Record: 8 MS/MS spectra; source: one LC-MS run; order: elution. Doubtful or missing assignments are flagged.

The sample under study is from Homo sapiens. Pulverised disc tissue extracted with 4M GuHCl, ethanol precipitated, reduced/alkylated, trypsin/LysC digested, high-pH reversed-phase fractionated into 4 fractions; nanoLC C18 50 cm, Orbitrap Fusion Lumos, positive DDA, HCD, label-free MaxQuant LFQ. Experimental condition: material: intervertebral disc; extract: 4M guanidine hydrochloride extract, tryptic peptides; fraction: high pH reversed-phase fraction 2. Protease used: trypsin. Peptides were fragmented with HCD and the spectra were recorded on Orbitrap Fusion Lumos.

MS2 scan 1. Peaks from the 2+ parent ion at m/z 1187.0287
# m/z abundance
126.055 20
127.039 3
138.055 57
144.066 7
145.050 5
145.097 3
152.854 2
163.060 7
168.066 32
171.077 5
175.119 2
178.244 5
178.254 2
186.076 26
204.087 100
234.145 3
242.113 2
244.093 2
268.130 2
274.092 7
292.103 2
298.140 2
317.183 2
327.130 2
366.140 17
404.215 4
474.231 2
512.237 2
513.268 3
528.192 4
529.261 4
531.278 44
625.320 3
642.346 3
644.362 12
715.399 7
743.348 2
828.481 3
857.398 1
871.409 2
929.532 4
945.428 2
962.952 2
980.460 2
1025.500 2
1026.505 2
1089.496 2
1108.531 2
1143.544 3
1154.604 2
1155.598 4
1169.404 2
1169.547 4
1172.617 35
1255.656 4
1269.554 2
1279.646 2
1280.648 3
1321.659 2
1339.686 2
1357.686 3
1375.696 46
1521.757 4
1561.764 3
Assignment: NETLALPAESK with an N-glycan of about 1200 Da, composition not settled, 90%
Interpreted peaks:
234.15: y2
531.28: y5
644.36: y6
715.40: y7
828.48: y8
929.53: y9
244.09: b2
529.26: b5
642.35: b6
1026.51: b10
513.27: y5-18
327.13: b3-18
512.24: b5-17
625.32: b6-17
138.06: HexNAc fragment
144.07: HexNAc fragment
168.07: HexNAc-2H2O
186.08: HexNAc-H2O
204.09: HexNAc
366.14: HexHexNAc
528.19: Hex2HexNAc
1172.62: Y0
1375.70: Y1
1521.76: Y1+Fuc
298.14: internal-PAE

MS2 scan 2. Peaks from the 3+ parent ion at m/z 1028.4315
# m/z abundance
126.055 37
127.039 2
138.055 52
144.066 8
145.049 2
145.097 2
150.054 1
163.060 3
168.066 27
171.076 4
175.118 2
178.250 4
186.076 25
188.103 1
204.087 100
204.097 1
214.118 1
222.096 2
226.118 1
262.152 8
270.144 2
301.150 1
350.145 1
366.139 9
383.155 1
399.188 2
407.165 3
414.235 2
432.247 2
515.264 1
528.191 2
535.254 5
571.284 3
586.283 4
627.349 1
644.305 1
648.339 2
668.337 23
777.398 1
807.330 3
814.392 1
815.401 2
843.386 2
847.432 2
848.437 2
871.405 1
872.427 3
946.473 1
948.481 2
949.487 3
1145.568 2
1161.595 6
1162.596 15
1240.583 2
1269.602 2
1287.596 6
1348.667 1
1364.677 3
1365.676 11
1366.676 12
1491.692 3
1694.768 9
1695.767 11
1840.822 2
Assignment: FENQTGFPPPDSR carrying about 1591 Da of N-glycan of unsettled composition, taking the precursor as the M+1 isotope peak, 90%
Interpreted peaks:
175.12: y1
262.15: y2
571.28: y5
668.34: y6
815.40: y7
872.43: y8
807.33: b7-17
138.06: HexNAc fragment
144.07: HexNAc fragment
168.07: HexNAc-2H2O
186.08: HexNAc-H2O
204.09: HexNAc
366.14: HexHexNAc
528.19: Hex2HexNAc
1491.69: Y0
1694.77: Y1
1840.82: Y1+Fuc
1695.77: Y1 M+1

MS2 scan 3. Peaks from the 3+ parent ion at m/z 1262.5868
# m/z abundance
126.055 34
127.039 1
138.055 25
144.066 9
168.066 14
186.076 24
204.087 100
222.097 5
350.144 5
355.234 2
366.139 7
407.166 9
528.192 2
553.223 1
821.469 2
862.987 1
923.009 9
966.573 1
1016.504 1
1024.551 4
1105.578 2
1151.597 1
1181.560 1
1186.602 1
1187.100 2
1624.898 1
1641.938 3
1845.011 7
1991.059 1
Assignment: no confident match

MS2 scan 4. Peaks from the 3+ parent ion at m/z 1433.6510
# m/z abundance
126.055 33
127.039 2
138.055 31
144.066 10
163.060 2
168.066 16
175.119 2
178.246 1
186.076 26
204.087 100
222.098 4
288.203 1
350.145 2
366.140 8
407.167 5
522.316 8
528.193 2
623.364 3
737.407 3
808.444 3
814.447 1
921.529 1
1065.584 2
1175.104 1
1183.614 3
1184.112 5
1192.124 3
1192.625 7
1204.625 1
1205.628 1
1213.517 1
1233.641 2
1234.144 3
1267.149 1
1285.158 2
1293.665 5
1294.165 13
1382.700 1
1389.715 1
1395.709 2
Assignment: LGLSFNSISAVDNGSLANTPHLR with an N-glycan of about 1915 Da, composition not settled, taking the precursor as the M+1 isotope peak, 90%
Interpreted peaks:
175.12: y1
288.20: y2
522.32: y4
623.36: y5
737.41: y6
808.44: y7
921.53: y8
1065.58: y10
1204.63: b12
814.45: b8-18
138.06: HexNAc fragment
144.07: HexNAc fragment
168.07: HexNAc-2H2O
186.08: HexNAc-H2O
204.09: HexNAc
366.14: HexHexNAc
528.19: Hex2HexNAc
1192.12: Y0^2+
1293.67: Y1^2+
1192.63: Y0^2+ M+1
1205.63: b12 M+1
1294.17: Y1^2+ M+1

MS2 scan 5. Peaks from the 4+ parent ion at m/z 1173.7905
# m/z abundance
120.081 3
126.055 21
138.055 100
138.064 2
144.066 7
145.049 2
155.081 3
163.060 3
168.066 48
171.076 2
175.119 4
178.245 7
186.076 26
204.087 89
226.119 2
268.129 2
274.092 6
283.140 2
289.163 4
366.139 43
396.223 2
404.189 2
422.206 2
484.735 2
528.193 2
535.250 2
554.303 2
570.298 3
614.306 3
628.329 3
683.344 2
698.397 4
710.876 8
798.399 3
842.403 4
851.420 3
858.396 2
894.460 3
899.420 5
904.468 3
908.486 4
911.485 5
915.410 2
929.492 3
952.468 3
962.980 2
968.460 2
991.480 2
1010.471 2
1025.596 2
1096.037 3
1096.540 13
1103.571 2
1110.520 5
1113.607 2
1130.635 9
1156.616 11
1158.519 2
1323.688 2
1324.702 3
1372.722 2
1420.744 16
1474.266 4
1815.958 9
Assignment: IADTNITSIPQGLPPSLTELHLDGNK, glycosylated (about 1947 Da of glycan, composition uncertain), taking the precursor as the M+1 isotope peak, 90%
Interpreted peaks:
683.34: y6
570.30: y10^2+
1323.69: y12
1420.74: y13
710.88: y13^2+
1815.96: y17
908.49: y17^2+
628.33: b6
929.49: b9
1324.70: b13
1156.62: b22^2+
798.40: b8-18
911.49: b9-18
138.06: HexNAc fragment
144.07: HexNAc fragment
168.07: HexNAc-2H2O
186.08: HexNAc-H2O
204.09: HexNAc
366.14: HexHexNAc
528.19: Hex2HexNAc
1372.72: Y0^2+
1474.27: Y1^2+
226.12: internal-PQ
283.14: internal-PQG
396.22: internal-IPQG

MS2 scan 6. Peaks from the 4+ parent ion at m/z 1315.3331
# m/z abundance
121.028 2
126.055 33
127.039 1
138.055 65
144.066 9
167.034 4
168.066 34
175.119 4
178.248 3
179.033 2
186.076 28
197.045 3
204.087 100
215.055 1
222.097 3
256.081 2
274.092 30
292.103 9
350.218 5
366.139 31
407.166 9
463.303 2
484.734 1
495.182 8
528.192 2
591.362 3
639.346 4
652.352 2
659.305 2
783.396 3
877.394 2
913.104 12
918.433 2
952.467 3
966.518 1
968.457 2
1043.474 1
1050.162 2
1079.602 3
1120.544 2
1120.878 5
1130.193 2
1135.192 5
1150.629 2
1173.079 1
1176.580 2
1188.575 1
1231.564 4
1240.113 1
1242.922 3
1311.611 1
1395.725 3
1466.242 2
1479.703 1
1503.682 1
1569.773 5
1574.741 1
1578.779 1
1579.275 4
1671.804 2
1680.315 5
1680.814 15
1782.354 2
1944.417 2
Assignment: VIHLQFNNIASITDDTFC[Carbamidomethyl]KAN[Glycan:HexNAc5Hex4Fuc1NeuAc1]DTSYIR selected as M+1, 90%
PTMs: carbamidomethylation on C18 and an N-glycan of composition HexNAc5Hex4Fuc1NeuAc1 on N21
Monoisotopic mass: 5256.2961 Da
Bonds covered: 8 of 26
Interpreted peaks:
175.12: y1
639.35: y5
350.22: b3
463.30: b4
591.36: b5
966.52: b8
1079.60: b9
1150.63: b10
138.06: HexNAc fragment
144.07: HexNAc fragment
168.07: HexNAc-2H2O
186.08: HexNAc-H2O
204.09: HexNAc
274.09: NeuAc-H2O
292.10: NeuAc
366.14: HexHexNAc
528.19: Hex2HexNAc
1120.54: Y1^3+
1578.78: Y0^2+
1680.32: Y1^2+
1120.88: Y1^3+ M+1
1579.28: Y0^2+ M+1
1680.81: Y1^2+ M+1

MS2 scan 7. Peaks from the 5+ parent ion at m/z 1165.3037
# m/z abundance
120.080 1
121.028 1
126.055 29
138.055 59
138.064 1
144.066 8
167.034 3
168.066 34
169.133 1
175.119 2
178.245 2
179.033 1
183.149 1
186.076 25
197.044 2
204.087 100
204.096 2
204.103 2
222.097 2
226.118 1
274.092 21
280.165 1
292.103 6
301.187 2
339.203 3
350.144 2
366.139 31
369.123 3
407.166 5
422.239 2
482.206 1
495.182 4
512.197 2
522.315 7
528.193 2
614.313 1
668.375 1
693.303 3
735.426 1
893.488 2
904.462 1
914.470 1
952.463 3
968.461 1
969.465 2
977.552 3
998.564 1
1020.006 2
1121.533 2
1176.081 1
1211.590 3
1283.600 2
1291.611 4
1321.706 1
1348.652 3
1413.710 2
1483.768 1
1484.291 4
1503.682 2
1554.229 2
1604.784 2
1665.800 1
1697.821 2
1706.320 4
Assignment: INGTQIC[Carbamidomethyl]PNDLVAFHDFSSDLENVPHLR, glycosylated (about 2612 Da of glycan, composition uncertain), taking the precursor as the M+2 isotope peak, 90%
Interpreted peaks:
175.12: y1
522.32: y4
735.43: y6
977.55: y8
1413.71: y12
1665.80: y14
1211.59: y21^2+
1291.61: y22^2+
138.06: HexNAc fragment
144.07: HexNAc fragment
168.07: HexNAc-2H2O
186.08: HexNAc-H2O
204.09: HexNAc
274.09: NeuAc-H2O
292.10: NeuAc
366.14: HexHexNAc
512.20: HexHexNAcFuc
528.19: Hex2HexNAc
1604.78: Y0^2+
1706.32: Y1^2+
120.08: imm(F)

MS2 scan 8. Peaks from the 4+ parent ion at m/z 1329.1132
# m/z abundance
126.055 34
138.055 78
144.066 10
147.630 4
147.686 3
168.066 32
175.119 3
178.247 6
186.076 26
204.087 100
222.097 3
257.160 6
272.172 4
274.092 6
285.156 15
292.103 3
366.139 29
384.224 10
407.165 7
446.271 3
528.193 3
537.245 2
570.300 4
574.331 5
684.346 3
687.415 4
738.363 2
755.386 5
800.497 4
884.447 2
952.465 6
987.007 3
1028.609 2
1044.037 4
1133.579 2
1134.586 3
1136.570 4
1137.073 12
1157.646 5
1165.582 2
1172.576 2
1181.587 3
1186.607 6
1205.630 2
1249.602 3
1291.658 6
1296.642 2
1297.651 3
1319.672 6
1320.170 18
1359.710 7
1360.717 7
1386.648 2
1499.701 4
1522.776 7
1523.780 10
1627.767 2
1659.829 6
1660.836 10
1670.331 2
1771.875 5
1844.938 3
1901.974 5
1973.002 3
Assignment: VPNNALEGLENLTALYLQHNEIQEVGSSMR with an N-glycan of about 1972 Da, composition not settled, taking the precursor as the M+2 isotope peak, 90%
Interpreted peaks:
175.12: y1
537.25: y5
1249.60: y11
1386.65: y12
1627.77: y14
952.47: y16^2+
1133.58: b11-18
138.06: HexNAc fragment
144.07: HexNAc fragment
168.07: HexNAc-2H2O
186.08: HexNAc-H2O
204.09: HexNAc
366.14: HexHexNAc
528.19: Hex2HexNAc
1181.59: Y1^3+
1670.33: Y0^2+
1771.88: Y1^2+
1844.94: Y1+Fuc^2+